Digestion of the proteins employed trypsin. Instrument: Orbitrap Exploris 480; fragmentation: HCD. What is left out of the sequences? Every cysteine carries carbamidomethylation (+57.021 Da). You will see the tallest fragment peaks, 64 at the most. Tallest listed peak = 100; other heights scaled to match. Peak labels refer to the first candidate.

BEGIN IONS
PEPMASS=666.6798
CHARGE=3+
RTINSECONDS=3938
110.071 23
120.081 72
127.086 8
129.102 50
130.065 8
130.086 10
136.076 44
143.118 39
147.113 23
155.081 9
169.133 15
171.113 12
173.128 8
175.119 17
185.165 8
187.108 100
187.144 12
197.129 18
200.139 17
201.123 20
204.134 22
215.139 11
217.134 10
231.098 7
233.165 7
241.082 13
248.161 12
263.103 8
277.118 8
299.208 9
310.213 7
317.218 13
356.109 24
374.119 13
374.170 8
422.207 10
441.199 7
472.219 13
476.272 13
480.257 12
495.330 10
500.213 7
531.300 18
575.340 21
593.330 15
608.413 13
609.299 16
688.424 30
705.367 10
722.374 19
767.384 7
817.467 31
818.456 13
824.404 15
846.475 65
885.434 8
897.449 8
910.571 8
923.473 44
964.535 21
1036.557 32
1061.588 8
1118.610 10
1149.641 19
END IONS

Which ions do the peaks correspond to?
120.081 immonium F; 129.102 y1-18; 130.086 y1-17; 136.076 immonium Y; 147.113 y1; 187.108 y2-17; 200.139 b2; 204.134 y2; 299.208 b3; 310.213 internal PVI; 317.218 y3; 495.330 b5; 593.330 y5; 608.413 b6; 722.374 y6; 885.434 y7

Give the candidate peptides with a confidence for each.
AKVPVIFDENYEFEIGK
Estimated confidence: 0.99